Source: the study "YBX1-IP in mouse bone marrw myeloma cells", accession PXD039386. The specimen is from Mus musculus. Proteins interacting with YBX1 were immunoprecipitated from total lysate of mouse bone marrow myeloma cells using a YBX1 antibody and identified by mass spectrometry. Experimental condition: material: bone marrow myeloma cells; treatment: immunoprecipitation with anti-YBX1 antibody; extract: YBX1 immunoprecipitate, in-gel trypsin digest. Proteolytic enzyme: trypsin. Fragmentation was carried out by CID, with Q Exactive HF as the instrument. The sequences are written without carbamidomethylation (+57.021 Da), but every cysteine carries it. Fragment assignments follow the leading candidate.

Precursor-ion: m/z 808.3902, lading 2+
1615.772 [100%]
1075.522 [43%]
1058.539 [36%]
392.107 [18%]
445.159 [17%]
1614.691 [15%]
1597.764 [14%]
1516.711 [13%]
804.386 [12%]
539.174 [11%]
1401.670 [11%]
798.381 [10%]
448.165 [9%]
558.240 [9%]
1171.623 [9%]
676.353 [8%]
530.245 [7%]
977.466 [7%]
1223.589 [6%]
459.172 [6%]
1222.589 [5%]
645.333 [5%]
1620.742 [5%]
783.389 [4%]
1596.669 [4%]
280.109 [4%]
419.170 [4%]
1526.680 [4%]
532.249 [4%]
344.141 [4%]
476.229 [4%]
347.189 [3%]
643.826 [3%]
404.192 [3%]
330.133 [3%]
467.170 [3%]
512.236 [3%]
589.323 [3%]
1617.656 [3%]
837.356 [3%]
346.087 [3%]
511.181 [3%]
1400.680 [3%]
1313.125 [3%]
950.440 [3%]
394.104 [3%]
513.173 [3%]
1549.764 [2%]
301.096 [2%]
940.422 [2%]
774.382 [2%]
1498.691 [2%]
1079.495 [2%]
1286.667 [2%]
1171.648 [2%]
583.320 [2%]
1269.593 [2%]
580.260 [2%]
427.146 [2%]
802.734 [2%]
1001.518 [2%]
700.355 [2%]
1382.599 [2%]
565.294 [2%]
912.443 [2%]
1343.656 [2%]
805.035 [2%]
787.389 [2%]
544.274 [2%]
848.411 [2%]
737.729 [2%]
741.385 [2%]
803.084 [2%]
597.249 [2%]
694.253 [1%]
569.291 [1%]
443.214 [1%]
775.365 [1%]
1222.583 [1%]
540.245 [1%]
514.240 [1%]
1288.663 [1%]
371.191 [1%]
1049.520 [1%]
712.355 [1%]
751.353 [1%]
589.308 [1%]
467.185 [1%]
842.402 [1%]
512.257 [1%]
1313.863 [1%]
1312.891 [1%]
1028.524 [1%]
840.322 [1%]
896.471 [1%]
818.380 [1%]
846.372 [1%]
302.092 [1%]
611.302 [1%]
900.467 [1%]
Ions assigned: 347.19 is y3+; 476.23 is y4+; 589.32 is y5+; 676.35 is y6+; 787.39 is y7+; 900.47 is y8+; 1001.52 is y9+; 1058.54 is y10+; 1171.62 is y11+; 1286.67 is y12+; 643.83 is y12++; 1401.67 is y13+; 1516.71 is y14+; 330.13 is b3+; 445.16 is b4+; 558.24 is b5+; 940.42 is b9+; 1269.59 is b12+; 1498.69 is y14-H2O+; 427.15 is b4-H2O+; 597.25 is b6-H2O+; 530.25 is a5+; 1615.77 is precursor+; 346.09 is internal DDD; 443.21 is internal LEEA; 459.17 is internal DDDL
Candidates:
1. VDDDLGTIE[-18.0106]SLEEAK [possible, 55%]
2. VDDDLGT[-18.0106]IESLEEAK [unlikely, 30%]
Same sequence; the site is what is uncertain.
Protein match: Myosin-10 (Myh10, Q61879); Taxon: Mus musculus; Precursor neutral mass: 1614.766 Da